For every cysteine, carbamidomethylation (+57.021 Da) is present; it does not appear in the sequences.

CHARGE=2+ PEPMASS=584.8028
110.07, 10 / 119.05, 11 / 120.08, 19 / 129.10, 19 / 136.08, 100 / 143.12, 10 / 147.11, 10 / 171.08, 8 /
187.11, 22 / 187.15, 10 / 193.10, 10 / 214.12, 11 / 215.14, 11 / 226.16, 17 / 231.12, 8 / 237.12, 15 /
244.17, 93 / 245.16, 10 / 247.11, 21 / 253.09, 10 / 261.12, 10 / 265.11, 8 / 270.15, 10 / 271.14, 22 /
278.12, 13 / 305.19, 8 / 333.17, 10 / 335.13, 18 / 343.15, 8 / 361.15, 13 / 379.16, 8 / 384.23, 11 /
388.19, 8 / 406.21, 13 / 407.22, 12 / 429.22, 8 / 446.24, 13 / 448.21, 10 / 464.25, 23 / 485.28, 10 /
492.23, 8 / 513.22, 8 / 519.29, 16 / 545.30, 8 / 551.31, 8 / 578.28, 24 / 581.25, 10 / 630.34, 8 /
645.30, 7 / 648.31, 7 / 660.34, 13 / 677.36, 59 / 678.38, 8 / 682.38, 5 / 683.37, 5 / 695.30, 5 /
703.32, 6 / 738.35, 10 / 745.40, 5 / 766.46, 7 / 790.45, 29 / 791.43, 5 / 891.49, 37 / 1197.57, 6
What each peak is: 147.11 [y1] | 244.17 [y2] | 407.22 [y3] | 464.25 [y4] | 578.28 [y5] | 677.36 [y6] | 790.45 [y7] | 891.49 [y8] | 379.16 [b4] | 129.10 [y1-H2O] | 226.16 [y2-H2O] | 446.24 [y4-H2O] | 660.34 [y6-NH3] | 361.15 [b4-H2O] | 335.13 [NGY internal] | 136.08 [Y immonium]
Peptide: GGYTLVNGYPK (0.99)
Elemental formula: C54H81N13O16
Theoretical neutral mass: 1167.5924 Da
Mass error: -1.2 ppm
Cleavages seen: 8 of 10

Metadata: The sample was sourced from Oryctolagus cuniculus. The sample: strain: paternal line R; material: seminal plasma; extract: 1D SDS-PAGE gel slices, in-gel trypsin digest. Proteins were cut into peptides with trypsin. Instrument of acquisition: TripleTOF 5600.